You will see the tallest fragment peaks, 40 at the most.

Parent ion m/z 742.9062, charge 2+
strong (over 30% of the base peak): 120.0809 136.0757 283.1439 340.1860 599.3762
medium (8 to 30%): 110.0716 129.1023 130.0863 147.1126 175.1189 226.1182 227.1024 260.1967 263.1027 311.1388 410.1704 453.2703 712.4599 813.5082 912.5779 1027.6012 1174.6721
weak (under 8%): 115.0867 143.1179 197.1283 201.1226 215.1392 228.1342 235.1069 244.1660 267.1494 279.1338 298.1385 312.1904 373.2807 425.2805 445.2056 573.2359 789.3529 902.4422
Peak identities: {"147.1126": "y1", "260.1967": "y2", "373.2807": "y3", "599.3762": "y5", "712.4599": "y6", "813.5082": "y7", "912.5779": "y8", "1027.6012": "y9", "1174.6721": "y10", "311.1388": "b2", "573.2359": "b4", "129.1023": "y1-H2O", "130.0863": "y1-NH3", "283.1439": "a2", "197.1283": "int. TL-H2O", "201.1226": "int. VT", "215.1392": "int. TL", "227.1024": "int. PE", "235.1069": "int. FD-CO", "263.1027": "int. FD", "312.1904": "int. TLP", "340.1860": "int. LPE", "410.1704": "int. FFD", "453.2703": "int. LPEI", "120.0809": "F immonium", "136.0757": "Y immonium"}
Assignment: YFFDVTLPEIIK (99%)
Calculated mass: 1483.7963 Da | Precursor mass error: +1.1 ppm | Matched intensity: 87% | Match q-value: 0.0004 | Precursor neutral mass: 1483.798 Da | Residues whose order the peaks leave open: Y1-F2, P8-E9

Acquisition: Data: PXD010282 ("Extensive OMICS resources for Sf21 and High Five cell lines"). Organisms in this study: Spodoptera frugiperda and Trichoplusia ni. Sample details: strain: Sf21; material: cells; extract: tryptic peptides, high pH reversed-phase prefractionated; method: MaxQuant Andromeda peak list, HCD FTMS. Proteolysis: trypsin. The peak lists were processed by MaxQuant, which moves fragments of known charge to their 1+ m/z.